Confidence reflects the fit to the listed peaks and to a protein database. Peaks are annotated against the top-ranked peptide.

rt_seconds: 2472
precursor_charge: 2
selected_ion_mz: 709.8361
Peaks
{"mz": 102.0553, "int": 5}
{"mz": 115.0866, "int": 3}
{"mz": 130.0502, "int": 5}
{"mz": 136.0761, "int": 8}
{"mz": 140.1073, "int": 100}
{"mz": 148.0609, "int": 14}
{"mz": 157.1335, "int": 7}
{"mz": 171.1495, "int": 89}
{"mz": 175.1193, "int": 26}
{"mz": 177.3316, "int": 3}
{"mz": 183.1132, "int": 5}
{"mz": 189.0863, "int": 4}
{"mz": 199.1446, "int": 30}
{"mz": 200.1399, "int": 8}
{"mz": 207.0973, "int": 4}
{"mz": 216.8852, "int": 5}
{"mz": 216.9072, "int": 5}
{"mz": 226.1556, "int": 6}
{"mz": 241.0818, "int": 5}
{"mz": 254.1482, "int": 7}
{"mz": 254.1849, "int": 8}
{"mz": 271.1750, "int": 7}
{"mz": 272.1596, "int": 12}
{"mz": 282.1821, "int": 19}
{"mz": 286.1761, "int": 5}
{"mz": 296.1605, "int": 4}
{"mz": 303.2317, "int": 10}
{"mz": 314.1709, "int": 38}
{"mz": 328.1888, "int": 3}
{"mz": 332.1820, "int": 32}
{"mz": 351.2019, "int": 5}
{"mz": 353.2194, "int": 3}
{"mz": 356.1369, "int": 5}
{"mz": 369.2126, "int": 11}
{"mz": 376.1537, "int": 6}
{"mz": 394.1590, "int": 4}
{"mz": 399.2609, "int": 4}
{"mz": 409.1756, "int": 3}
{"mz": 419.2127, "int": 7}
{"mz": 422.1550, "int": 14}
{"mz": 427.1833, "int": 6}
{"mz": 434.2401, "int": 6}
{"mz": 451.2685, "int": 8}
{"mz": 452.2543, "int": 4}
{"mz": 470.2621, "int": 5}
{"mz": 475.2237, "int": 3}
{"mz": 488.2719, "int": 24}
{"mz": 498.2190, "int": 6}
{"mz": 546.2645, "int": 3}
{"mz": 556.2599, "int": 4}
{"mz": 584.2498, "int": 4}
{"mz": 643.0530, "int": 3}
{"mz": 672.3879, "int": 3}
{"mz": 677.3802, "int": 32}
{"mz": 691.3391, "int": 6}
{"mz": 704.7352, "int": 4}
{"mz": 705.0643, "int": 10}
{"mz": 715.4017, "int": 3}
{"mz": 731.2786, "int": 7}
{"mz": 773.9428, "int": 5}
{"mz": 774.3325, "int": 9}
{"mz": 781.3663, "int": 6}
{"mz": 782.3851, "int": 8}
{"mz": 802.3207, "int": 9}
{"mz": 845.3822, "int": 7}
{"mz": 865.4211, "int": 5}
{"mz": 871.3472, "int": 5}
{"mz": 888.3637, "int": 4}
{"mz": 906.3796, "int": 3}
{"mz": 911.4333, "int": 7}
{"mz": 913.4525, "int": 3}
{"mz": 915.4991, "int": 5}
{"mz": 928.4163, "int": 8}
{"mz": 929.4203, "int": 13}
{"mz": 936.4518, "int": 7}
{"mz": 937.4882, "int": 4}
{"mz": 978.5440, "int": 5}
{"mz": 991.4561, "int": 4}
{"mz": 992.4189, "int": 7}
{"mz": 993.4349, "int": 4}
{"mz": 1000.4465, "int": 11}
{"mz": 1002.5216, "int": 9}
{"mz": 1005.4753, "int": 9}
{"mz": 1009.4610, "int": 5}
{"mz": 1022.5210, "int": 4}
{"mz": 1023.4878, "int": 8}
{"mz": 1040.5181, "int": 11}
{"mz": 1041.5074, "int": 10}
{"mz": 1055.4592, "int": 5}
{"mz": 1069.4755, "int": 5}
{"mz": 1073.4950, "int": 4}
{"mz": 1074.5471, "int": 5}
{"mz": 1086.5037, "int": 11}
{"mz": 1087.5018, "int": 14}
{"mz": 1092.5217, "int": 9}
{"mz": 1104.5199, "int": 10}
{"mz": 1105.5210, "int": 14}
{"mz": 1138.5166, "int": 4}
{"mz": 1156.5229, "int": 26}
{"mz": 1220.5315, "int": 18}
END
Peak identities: y1 +E = 148.0609 | y7 = 845.3822 | y8 +M(ox) = 992.4189 | y10 +DL = 1220.5315 | b2 +VV = 199.1446 | b3 +D = 314.1709 | b7 = 782.3851 | y1-18 = 130.0502 | y8-64 = 928.4163 | y9-64 = 1041.5074 | y9-18 = 1087.5018 | b3-18 = 296.1605 | a2 = 171.1495 | a3 = 286.1761 | VDL internal = 328.1888 | M(ox)AH internal = 356.1369 | DLM(ox) internal = 376.1537 | VDLM(ox) internal = 475.2237 | imm. E = 102.0553
Peptide call: VVDLM(ox)AHMASK(lac)E
Probability correct: 75%
Precursor neutral mass: 1417.658 Da

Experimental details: The origin of the sample is Homo sapiens. Recorded for this sample: strain: U2OS; material: cells (histone gel bands from total extract). Protein digestion was performed with trypsin. The instrument was Q Exactive HF, and the fragmentation method was HCD.